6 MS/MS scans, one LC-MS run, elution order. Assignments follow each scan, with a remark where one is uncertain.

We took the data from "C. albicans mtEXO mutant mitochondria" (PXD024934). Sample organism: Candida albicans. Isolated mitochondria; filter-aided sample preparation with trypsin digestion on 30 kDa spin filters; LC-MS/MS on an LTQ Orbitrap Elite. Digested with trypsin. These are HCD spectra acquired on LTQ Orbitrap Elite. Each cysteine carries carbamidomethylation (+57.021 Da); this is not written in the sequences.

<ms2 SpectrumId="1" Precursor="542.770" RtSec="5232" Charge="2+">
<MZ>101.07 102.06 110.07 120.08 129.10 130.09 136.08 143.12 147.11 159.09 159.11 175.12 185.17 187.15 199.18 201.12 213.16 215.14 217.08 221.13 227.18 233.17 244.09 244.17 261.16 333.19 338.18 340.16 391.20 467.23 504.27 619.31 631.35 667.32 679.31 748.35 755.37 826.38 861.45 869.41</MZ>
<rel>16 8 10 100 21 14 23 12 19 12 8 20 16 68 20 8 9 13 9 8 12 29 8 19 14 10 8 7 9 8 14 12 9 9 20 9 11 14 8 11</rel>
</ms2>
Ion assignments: 147.11 [y1+], 244.17 [y2+], 869.41 [y7+], 215.14 [b2+], 129.10 [y1-H2O+], 130.09 [y1-NH3+], 187.15 [a2+], 120.08 [imm F]
Best candidate: TLNFGCFPK via the M+1 peak, favoured

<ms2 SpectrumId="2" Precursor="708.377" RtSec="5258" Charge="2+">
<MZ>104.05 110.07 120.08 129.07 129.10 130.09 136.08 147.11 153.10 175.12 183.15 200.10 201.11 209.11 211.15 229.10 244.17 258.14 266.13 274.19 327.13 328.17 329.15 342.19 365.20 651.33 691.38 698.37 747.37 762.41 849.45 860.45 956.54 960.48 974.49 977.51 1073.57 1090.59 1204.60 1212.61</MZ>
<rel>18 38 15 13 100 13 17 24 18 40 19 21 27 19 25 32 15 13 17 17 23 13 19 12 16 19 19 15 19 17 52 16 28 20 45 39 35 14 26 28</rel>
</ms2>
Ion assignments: 175.12 [y1+], 274.19 [y2+], 747.37 [y6+], 860.45 [y7+], 974.49 [y8+], 1073.57 [y9+], 1204.60 [y10+], 651.33 [y11++], 211.15 [b2+], 342.19 [b3+], 183.15 [a2+], 328.17 [internal-PMV], 104.05 [imm M]
Best candidate: LPMVNLNETEVR via the M+1 peak, secure
Modifications: none; Intensity explained: 31%; Bonds covered: 8 of 11; Species: Candida albicans

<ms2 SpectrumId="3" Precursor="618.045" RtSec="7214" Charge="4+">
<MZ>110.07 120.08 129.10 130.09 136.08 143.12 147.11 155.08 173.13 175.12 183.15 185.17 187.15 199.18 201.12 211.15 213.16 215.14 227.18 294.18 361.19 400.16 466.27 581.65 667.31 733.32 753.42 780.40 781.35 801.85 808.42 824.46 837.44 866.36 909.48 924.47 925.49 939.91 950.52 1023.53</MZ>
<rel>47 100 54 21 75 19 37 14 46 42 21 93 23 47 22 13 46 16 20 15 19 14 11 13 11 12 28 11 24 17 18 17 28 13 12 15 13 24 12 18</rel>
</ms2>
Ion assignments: 175.12 [y1+], 361.19 [y3+], 733.32 [y11++], 801.85 [y12++], 939.91 [y14++], 227.18 [b2+], 199.18 [a2+], 110.07 [imm H], 120.08 [imm F], 136.08 [imm Y]
Best candidate: ILYSIFEHQFWCRPDDADR via the M+1 peak, probable
Modifications: only the fixed ones; Intensity explained: 37%; Bonds covered: 6 of 18; Species: Candida albicans

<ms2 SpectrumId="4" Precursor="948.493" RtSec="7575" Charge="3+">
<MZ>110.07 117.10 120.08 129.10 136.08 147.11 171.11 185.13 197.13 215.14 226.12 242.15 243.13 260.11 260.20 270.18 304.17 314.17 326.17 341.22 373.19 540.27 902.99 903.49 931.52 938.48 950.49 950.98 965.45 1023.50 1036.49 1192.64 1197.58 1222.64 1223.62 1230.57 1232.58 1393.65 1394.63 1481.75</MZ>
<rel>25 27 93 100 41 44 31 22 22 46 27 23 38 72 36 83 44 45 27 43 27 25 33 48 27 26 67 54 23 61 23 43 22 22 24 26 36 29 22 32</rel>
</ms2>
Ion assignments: 147.11 [y1+], 902.99 [y16++], 260.11 [b2+], 373.19 [b3+], 1036.49 [b9+], 129.10 [y1-H2O+], 110.07 [imm H], 120.08 [imm F], 136.08 [imm Y], 903.49 [y16++ isotope]
Best candidate: VCILDSSFNPPHLGHYALIEESLTK via the M+3 peak, uncertain

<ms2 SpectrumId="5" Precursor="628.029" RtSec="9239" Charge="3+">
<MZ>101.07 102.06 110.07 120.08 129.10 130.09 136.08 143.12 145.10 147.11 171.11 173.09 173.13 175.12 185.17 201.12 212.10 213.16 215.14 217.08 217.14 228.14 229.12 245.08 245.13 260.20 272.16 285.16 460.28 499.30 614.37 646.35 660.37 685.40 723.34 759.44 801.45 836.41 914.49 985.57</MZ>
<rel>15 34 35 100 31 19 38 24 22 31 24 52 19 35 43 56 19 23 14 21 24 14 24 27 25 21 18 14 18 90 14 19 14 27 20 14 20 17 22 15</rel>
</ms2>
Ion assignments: 175.12 [y1+], 499.30 [y4+], 685.40 [y6+], 213.16 [b2+], 185.17 [a2+], 285.16 [internal-ING], 120.08 [imm F]
Best candidate: VLPFINGLINDSVPNIR via the M+1 peak, uncertain

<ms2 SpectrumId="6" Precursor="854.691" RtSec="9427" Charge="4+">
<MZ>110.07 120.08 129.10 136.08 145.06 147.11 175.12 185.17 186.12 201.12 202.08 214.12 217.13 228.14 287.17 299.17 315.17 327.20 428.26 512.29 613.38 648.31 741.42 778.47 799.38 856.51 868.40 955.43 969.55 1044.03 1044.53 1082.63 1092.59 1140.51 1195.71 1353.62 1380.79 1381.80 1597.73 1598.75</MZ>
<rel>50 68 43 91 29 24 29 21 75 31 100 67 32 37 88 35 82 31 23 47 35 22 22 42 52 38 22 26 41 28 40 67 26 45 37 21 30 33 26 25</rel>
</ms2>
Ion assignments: 147.11 [y1+], 648.31 [y6+], 868.40 [y8+], 955.43 [y9+], 1140.51 [y11+], 1353.62 [y14+], 1597.73 [y16+], 799.38 [y16++], 145.06 [b2+], 202.08 [b3+], 315.17 [b4+], 428.26 [b5+], 129.10 [y1-H2O+], 186.12 [y2-H2O+], 287.17 [a4+], 214.12 [internal-VN], 228.14 [internal-IN], 299.17 [internal-INA], 327.20 [internal-IVN], 110.07 [imm H], 120.08 [imm F], 136.08 [imm Y]
Best candidate: SGGLIVNDVLMHVALINAPFGGVGQSGYGSYHGK via the M+1 peak, favoured; or SGGLIVN[+0.9840]DVLMHVALINAPFGGVGQSGYGSYHGK, outside chance
Species: Candida albicans